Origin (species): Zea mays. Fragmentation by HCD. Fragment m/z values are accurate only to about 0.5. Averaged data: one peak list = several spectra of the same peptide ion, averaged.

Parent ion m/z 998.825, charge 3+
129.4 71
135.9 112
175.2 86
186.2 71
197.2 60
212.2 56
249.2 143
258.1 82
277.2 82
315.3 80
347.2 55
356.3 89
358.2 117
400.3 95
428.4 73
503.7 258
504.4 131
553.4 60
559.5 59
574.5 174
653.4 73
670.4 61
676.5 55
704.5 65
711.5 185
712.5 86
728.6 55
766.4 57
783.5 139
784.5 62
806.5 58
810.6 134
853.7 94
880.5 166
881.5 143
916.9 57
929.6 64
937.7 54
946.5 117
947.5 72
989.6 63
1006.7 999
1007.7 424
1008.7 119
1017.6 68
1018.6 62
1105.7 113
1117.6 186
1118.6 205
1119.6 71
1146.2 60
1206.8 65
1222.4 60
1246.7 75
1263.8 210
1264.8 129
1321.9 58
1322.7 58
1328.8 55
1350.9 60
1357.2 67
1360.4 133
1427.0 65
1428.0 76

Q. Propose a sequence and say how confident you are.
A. FEPC[+57.0215]GLNQLYAM[+15.9949]QYGTVPVVHATGGLR (0.99)

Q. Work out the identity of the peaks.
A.
| m/z | ion |
|---|---|
| 175.2 | y1 |
| 249.2 | a2 |
| 277.2 | b2 |
| 356.3 | b3-18 or y7(2+) |
| 553.4 | y11(2+) |
| 574.5 | y6 |
| 676.5 | a6 |
| 704.5 | b6 |
| 711.5 | y7 |
| 712.5 | y7+i |
| 810.6 | y8 |
| 929.6 | b8-17 |
| 946.5 | b8 |
| 947.5 | b8+i |
| 989.6 | y10-17 |
| 1006.7 | y10 |
| 1007.7 | y10+i |
| 1105.7 | y11 |
| 1146.2 | y21(2+) |
| 1206.8 | y12 |
| 1222.4 | y23-18(2+) |
| 1246.7 | b22(2+) |
| 1263.8 | y13 |
| 1264.8 | y13+i |
| 1350.9 | y25-18(2+) |
| 1427.0 | y14 |

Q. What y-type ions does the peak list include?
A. y1, y6, y7, y8, y10, y11, y12, y13, y14 and y21.

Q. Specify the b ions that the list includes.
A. b2, b6, b8 and b22.